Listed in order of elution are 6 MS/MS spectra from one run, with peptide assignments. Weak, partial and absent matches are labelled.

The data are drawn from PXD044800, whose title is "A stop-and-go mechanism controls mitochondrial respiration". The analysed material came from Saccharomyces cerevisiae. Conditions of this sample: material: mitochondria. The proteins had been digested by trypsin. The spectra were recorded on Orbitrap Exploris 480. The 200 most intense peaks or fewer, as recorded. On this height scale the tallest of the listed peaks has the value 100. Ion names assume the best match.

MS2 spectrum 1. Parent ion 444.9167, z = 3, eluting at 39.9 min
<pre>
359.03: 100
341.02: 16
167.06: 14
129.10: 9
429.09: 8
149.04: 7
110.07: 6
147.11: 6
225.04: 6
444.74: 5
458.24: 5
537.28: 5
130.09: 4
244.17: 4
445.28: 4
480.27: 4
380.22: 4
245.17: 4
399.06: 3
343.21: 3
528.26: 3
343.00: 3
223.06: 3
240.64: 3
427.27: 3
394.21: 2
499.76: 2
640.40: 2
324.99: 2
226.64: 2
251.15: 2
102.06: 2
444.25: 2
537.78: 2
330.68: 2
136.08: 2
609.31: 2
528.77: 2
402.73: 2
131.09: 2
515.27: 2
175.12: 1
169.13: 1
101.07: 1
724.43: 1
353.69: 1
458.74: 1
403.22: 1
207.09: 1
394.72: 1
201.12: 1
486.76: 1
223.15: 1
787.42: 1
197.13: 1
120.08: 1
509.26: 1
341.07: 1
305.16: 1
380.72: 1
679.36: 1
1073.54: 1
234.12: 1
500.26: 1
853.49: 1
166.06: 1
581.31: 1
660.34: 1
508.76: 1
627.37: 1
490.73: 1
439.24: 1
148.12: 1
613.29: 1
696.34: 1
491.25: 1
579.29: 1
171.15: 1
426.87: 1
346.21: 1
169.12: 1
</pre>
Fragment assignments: 147.11 y1 | 724.43 y7 | 343.21 b3 | 480.27 b4 | 240.64 b4 2+ | 609.31 b5 | 305.16 b5 2+ | 353.69 b6 2+ | 403.22 b7 2+ | 537.28 b10 2+ | 129.10 y1-H2O | 130.09 y1-NH3 | 486.76 y9-H2O 2+ | 787.42 b7-H2O | 394.21 b7-H2O 2+ | 458.24 b8-H2O 2+ | 499.76 b9-H2O 2+ | 581.31 a5 | 439.24 prec-NH3 3+ | 101.07 Q immonium | 102.06 E immonium | 110.07 H immonium | 148.12 y1 iso1 | 394.72 b7-H2O 2+ iso1 | 458.74 b8-H2O 2+ iso1 | 500.26 b9-H2O 2+ iso1 | 537.78 b10 2+ iso1
Top candidate: RSVHEPVQT(-18.01)GLK, very low

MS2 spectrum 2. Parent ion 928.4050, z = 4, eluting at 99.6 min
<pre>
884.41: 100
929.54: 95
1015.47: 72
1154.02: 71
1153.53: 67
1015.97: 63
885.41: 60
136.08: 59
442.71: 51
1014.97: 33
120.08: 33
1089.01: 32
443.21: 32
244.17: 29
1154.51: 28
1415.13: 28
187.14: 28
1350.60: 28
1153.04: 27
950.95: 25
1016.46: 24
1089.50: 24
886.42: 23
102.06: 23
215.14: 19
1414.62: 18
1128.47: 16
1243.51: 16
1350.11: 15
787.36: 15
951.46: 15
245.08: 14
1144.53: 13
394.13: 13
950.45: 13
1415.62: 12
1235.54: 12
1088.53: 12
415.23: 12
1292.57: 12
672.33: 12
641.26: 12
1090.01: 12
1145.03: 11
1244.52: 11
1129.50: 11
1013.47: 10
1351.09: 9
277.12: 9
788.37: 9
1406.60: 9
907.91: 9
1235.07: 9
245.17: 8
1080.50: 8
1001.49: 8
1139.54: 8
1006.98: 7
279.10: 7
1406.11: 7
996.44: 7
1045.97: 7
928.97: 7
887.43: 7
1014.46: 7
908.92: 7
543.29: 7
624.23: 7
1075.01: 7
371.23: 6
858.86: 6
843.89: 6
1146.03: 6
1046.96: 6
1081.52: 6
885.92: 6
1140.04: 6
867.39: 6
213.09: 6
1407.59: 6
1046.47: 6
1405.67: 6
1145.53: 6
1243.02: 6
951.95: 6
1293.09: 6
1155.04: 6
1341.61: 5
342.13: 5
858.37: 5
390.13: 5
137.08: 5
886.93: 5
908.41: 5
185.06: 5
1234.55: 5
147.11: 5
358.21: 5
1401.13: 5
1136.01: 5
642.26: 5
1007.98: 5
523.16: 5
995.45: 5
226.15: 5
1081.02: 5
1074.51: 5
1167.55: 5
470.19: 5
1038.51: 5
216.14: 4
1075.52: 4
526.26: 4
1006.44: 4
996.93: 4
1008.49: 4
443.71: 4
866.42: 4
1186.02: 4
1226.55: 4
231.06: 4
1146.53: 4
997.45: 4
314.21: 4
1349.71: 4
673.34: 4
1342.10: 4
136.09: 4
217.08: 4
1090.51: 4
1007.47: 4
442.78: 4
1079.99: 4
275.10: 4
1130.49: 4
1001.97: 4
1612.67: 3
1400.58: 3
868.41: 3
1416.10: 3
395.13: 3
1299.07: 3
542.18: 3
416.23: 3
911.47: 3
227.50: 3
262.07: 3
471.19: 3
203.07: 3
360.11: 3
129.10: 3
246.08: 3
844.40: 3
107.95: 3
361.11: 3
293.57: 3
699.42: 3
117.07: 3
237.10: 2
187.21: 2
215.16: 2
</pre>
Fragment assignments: 147.11 y1 | 244.17 y2 | 358.21 y3 | 415.23 y4 | 543.29 y5 | 672.33 y6 | 787.36 y7 | 884.41 y8 | 442.71 y8 2+ | 1013.47 y9 | 1128.47 y10 | 1243.51 y11 | 1406.60 y12 | 215.14 b2 | 314.21 b3 | 371.23 b4 | 1038.51 b10 | 1167.55 b11 | 950.45 b17 2+ | 1014.97 b18 2+ | 1153.04 b20 2+ | 1234.55 b21 2+ | 129.10 y1-H2O | 226.15 y2-H2O | 526.26 y5-NH3 | 866.42 y8-H2O | 867.39 y8-NH3 | 995.45 y9-H2O | 996.44 y9-NH3 | 1612.67 y27-NH3 2+ | 1006.44 b18-NH3 2+ | 1079.99 b19-NH3 2+ | 1144.53 b20-NH3 2+ | 187.14 a2 | 203.07 int(DD-CO) | 213.09 int(PD) | 217.08 int(DE-CO) | 231.06 int(DD) | 245.08 int(DE) | 277.12 int(EF) | 279.10 int(YD) | 342.13 int(DEP) | 360.11 int(DDE) | 394.13 int(YDD) | 470.19 int(PDEQ) | 523.16 int(EYDD) | 641.26 int(PDEQGN) | 102.06 E immonium | 120.08 F immonium | 136.08 Y immonium | 137.08 Y immonium iso1 | 216.14 b2 iso1 | 245.17 y2 iso1 | 246.08 int(DE) iso1 | 395.13 int(YDD) iso1 | 416.23 y4 iso1 | 443.21 y8 2+ iso1 | 443.71 y8 2+ iso2 | 471.19 int(PDEQ) iso1 | 642.26 int(PDEQGN) iso1 | 788.37 y7 iso1 | 885.41 y8 iso1 | 886.42 y8 iso2 | 887.43 y8 iso3 | 950.95 b17 2+ iso1 | 997.45 y9-NH3 iso1 | 1015.47 b18 2+ iso1 | 1015.97 b18 2+ iso2 | 1016.46 b18 2+ iso3 | 1145.03 b20-NH3 2+ iso1 | 1145.53 b20-NH3 2+ iso2 | 1146.03 b20-NH3 2+ iso3 | 1153.53 b20 2+ iso1 | 1154.02 b20 2+ iso2 | 1244.52 y11 iso1 | 1407.59 y12 iso1
Top candidate: TLVGVSHTNEEVRNM(+31.99)AEEFEYDDEPDEQGNPK, high
Source protein: Cytochrome c1, heme protein, mitochondrial (CYT1, P07143)

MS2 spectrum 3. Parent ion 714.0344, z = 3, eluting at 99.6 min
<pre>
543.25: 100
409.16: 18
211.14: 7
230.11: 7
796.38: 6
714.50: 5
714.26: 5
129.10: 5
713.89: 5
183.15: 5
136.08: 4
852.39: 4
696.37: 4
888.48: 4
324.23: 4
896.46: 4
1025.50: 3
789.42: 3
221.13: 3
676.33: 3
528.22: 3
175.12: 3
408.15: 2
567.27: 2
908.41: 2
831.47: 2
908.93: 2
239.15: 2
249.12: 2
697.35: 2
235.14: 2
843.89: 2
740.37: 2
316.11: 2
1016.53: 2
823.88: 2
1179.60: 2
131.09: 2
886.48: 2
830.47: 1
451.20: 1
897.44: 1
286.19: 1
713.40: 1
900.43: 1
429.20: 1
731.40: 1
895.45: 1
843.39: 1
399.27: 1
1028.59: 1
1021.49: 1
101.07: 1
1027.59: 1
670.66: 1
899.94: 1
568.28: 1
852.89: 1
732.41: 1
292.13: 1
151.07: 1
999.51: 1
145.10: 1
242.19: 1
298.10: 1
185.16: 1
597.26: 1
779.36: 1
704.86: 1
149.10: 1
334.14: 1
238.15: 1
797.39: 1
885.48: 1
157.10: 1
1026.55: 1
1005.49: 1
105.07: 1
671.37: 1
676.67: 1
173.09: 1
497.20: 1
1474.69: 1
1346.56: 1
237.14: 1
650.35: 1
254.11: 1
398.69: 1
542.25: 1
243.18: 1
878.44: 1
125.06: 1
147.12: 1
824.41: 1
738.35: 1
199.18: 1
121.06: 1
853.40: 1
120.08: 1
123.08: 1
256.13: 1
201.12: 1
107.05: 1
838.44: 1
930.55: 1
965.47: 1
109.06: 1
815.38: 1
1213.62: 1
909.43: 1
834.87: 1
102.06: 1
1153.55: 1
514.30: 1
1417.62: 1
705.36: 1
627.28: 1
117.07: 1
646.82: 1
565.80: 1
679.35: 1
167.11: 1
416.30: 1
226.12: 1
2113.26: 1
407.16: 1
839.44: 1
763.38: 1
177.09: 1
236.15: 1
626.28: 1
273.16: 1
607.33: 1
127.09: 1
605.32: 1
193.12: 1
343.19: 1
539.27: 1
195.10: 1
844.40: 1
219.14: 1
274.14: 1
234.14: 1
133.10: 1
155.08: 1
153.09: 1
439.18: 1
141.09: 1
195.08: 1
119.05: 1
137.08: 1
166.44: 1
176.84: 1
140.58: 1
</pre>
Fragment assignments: 230.11 y2 | 796.38 y7 | 398.69 y7 2+ | 897.44 y8 | 823.88 y14 2+ | 852.39 y15 2+ | 908.93 y16 2+ | 965.47 y17 2+ | 211.14 b2 | 324.23 b3 | 779.36 y7-NH3 | 815.38 y14-NH3 2+ | 843.39 y15-H2O 2+ | 843.89 y15-NH3 2+ | 899.94 y16-H2O 2+ | 900.43 y16-NH3 2+ | 1005.49 y18-NH3 2+ | 183.15 a2 | 102.06 E immonium | 797.39 y7 iso1 | 844.40 y15-NH3 2+ iso1 | 852.89 y15 2+ iso1 | 853.40 y15 2+ iso2 | 909.43 y16 2+ iso1
Top candidate: IPLLGPTLEDH(+57.02)TPPEDKPN, very low / IPLLGPTLE(+57.02)DHTPPEDKPN, very low
The fragments leave the site open.

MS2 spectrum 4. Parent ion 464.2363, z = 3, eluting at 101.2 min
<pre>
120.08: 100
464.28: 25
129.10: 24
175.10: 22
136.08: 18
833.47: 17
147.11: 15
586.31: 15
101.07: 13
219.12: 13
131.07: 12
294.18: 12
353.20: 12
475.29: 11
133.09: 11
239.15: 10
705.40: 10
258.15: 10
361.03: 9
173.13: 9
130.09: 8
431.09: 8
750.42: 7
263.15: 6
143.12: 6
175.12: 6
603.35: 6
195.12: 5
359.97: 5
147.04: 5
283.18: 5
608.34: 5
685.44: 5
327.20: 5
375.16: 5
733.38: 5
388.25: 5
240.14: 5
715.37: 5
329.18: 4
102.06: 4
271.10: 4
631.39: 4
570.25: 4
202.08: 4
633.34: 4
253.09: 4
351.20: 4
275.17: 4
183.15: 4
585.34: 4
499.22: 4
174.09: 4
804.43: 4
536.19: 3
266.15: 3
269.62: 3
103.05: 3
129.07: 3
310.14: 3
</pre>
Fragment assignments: 147.11 y1 | 275.17 y2 | 388.25 y3 | 475.29 y4 | 603.35 y5 | 750.42 y6 | 202.08 b2 | 271.10 b3 | 499.22 b5 | 570.25 b6 | 129.10 y1-H2O | 130.09 y1-NH3 | 258.15 y2-NH3 | 585.34 y5-H2O | 586.31 y5-NH3 | 733.38 y6-NH3 | 804.43 y7-NH3 | 253.09 b3-H2O | 174.09 a2 | 329.18 int(QSL) | 101.07 Q immonium | 120.08 F immonium
Top candidate: NSS(-18.01)IDAAFQSLQK, moderate / NSSID(-18.01)AAFQSLQK, very low / NS(-18.01)SIDAAFQSLQK, very low
The fragments leave the site open.
Source protein: ATP synthase subunit 5, mitochondrial (ATP5, P09457)

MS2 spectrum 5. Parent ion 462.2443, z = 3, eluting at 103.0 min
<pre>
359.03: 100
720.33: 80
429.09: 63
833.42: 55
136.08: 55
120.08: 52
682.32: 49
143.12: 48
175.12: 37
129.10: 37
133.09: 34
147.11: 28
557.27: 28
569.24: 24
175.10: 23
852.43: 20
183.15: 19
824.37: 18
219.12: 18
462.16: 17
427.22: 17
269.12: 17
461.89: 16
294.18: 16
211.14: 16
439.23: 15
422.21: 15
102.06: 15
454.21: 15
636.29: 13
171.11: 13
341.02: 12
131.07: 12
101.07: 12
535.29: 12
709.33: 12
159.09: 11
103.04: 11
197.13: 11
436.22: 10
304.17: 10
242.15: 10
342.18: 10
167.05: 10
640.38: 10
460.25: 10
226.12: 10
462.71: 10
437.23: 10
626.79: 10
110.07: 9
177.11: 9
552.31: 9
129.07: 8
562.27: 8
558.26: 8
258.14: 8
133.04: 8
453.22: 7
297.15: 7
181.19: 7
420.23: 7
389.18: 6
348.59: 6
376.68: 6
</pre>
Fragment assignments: 175.12 y1 | 304.17 y2 | 460.25 y4 | 557.27 y5 | 720.33 y6 | 833.42 y7 | 171.11 b2 | 342.18 b4 | 439.23 b5 | 552.31 b6 | 422.21 b5-NH3 | 535.29 b6-NH3 | 143.12 a2 | 269.12 int(GNP) | 102.06 E immonium | 136.08 Y immonium
Top candidate: GLGNPLLYD(-18.01)GVER, high
Source protein: Cytochrome b-c1 complex subunit 2, mitochondrial (QCR2, P07257)

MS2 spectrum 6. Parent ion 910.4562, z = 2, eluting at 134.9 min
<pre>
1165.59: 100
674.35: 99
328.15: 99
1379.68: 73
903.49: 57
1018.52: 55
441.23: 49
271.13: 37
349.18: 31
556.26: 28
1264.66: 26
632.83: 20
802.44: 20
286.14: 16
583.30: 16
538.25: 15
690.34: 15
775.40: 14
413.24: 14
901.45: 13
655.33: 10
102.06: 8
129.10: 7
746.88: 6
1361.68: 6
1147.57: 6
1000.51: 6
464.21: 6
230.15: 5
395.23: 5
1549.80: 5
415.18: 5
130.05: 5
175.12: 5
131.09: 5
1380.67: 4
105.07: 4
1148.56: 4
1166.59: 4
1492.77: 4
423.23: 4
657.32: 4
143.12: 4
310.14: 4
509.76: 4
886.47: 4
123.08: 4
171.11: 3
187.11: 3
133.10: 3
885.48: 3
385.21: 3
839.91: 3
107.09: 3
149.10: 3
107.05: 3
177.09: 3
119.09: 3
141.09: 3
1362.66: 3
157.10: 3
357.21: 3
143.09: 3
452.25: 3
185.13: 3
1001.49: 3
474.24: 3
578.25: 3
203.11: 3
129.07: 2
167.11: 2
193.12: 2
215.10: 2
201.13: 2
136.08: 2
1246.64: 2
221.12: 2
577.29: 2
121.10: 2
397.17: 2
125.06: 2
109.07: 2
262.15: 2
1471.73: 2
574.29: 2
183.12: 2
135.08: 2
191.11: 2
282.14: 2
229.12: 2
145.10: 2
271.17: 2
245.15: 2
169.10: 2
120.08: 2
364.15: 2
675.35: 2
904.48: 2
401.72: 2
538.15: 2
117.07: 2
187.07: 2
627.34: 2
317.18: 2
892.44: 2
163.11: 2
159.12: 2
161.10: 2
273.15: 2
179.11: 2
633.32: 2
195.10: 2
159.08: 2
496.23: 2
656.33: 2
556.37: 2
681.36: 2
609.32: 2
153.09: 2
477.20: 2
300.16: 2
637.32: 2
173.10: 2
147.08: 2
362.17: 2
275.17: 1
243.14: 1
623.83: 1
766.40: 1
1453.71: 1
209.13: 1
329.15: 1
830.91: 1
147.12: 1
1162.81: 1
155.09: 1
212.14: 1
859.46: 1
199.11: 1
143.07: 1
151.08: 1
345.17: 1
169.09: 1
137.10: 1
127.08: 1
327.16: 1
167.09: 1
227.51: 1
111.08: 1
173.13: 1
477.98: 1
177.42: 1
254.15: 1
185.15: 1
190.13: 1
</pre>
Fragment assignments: 175.12 y1 | 262.15 y2 | 349.18 y3 | 464.21 y4 | 577.29 y5 | 674.35 y6 | 802.44 y7 | 903.49 y8 | 452.25 y8 2+ | 1018.52 y9 | 509.76 y9 2+ | 1165.59 y10 | 583.30 y10 2+ | 1264.66 y11 | 632.83 y11 2+ | 1379.68 y12 | 690.34 y12 2+ | 1492.77 y13 | 746.88 y13 2+ | 1549.80 y14 | 775.40 y14 2+ | 839.91 y15 2+ | 271.13 b2 | 328.15 b3 | 441.23 b4 | 556.26 b5 | 655.33 b6 | 1471.73 b13 | 657.32 y6-NH3 | 885.48 y8-H2O | 886.47 y8-NH3 | 1000.51 y9-H2O | 1001.49 y9-NH3 | 1147.57 y10-H2O | 574.29 y10-H2O 2+ | 1246.64 y11-H2O | 623.83 y11-H2O 2+ | 1361.68 y12-H2O | 1362.66 y12-NH3 | 766.40 y14-H2O 2+ | 830.91 y15-H2O 2+ | 310.14 b3-H2O | 423.23 b4-H2O | 538.25 b5-H2O | 637.32 b6-H2O | 1453.71 b13-H2O | 243.14 a2 | 300.16 a3 | 413.24 a4 | 627.34 a6 | 901.45 prec-H2O 2+ | 143.12 int(GI-CO) | 171.11 int(GI) | 187.07 int(EG) | 187.11 int(DV-CO) | 212.14 int(TK-H2O) | 215.10 int(DV) | 229.12 int(ID) | 230.15 int(TK) | 286.14 int(GID) | 364.15 int(FDT) | 385.21 int(GIDV) | 415.18 int(EGID) | 477.20 int(DVFD) | 102.06 E immonium | 120.08 F immonium | 329.15 b3 iso1 | 656.33 b6 iso1 | 675.35 y6 iso1 | 1148.56 y10-H2O iso1 | 1166.59 y10 iso1
Top candidate: (+27.99)-LEGIDVFDTKPLDSSR, high
Source protein: Cytochrome c oxidase subunit 4, mitochondrial (COX4, P04037)